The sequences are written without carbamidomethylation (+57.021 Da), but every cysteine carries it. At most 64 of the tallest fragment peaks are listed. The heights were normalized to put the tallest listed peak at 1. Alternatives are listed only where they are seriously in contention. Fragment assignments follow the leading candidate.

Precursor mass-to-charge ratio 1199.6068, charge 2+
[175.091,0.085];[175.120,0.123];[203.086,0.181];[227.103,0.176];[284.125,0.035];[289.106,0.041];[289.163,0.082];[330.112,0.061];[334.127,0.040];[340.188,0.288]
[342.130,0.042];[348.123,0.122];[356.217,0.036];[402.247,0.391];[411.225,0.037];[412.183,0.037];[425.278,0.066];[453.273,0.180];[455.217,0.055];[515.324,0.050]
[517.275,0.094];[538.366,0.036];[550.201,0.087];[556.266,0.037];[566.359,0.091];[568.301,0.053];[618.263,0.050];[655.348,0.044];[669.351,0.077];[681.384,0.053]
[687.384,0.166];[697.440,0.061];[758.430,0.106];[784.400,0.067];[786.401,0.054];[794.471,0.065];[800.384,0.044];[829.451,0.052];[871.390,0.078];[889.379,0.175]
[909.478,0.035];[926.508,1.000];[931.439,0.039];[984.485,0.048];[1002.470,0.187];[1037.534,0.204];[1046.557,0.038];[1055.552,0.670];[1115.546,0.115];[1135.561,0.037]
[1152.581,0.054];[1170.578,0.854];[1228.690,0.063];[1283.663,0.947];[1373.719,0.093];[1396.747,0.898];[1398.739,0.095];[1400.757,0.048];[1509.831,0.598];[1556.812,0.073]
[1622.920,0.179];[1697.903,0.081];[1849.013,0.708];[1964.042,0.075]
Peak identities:
ion	m/z
a2	175.091
y1	175.120
b2	203.086
int PE	227.103
y3	289.163
int MTD-H2O	330.112
b3	334.127
int PEL	340.188
int DPE	342.130
int MTD	348.123
int ELL	356.217
y4	402.247
int PELL	453.273
int DPEL	455.217
y5	517.275
b5	550.201
int PELLL	566.359
y7	687.384
y9	829.451
b8	889.379
y10-NH3	909.478
y10	926.508
b9	1002.470
y11-H2O	1037.534
y11	1055.552
b10	1115.546
y12	1170.578
y13	1283.663
y14	1396.747
y15	1509.831
y16	1622.920
y18	1849.013
y19	1964.042
Call: AMMTDPELLLLDEPAAGLDLGGR
Probability correct: 0.99
Lower-ranked matches: none
Formula: C103H172N26O35S2; Calculated monoisotopic mass: 2397.1920 Da; Precursor mass error: +2.9 ppm; Bond coverage: 17 of 22; Neutral mass: 2397.199 Da; Order not fixed by the main ion series: A1-M2, P6-E7, G17-L18

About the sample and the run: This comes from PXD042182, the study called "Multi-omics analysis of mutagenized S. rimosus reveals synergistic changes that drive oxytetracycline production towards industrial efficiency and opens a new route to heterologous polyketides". Biological source: Streptomyces rimosus subsp. rimosus. Experimental condition: material: cells. Enzyme: trypsin. The measurements were made on Q Exactive HF. The peak lists were processed by MaxQuant, which moves fragments of known charge to their 1+ m/z.